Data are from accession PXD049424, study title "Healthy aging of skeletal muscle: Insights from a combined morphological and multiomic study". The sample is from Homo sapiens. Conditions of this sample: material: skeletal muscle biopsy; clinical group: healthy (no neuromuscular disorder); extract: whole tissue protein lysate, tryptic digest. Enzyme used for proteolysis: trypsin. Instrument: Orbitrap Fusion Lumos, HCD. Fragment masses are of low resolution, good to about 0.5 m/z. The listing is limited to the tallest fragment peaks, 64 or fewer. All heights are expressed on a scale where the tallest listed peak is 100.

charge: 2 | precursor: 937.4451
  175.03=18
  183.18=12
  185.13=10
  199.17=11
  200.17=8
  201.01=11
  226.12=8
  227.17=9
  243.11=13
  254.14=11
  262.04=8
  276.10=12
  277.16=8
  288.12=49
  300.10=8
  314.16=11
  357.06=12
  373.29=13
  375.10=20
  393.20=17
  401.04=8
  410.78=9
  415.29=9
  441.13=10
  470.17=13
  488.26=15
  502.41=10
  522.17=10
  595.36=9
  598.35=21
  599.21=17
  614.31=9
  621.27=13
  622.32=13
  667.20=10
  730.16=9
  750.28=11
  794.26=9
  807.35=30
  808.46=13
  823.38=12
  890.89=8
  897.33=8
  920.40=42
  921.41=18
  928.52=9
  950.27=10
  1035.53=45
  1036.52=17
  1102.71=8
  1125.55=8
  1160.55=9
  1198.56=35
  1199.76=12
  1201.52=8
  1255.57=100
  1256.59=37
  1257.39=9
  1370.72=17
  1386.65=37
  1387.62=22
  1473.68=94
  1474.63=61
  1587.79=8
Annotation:
ion	m/z
y3+ +FAR	393.20
y4+ +E	522.17
y5+ +V	621.27
y6+ +E	750.28
y7+ +G	807.35
y8+ +L	920.40
y9+ +D	1035.53
y10+ +Y	1198.56
y11+ +G	1255.57
y12+ +M	1386.65
y13+ +S	1473.68
b3+ +ACL	288.12
b5+ +IS	488.26
y3-H2O+	375.10
b5-H2O+	470.17
a4+	373.29
b2+ or y1+	175.03
parent-H2O++	928.52
y7+ isotope	808.46
y8+ isotope	921.41
y9+ isotope	1036.52
y10+ isotope	1199.76
y11+ isotope	1256.59
y12+ isotope	1387.62
y13+ isotope	1474.63
ID: ACLISMGYDLGEVEFAR - secure
PTMs: none | Molecular formula: C82H128N20O26S2 | Precursor error: +0.3 ppm | Backbone bonds with an ion: 12 of 16 | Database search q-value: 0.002 | From protein: Alpha-actinin-3 (ACTN3, Q08043) | Precursor neutral mass: 1872.876 Da | Residues the ladder does not order: A1-L3, F15-R17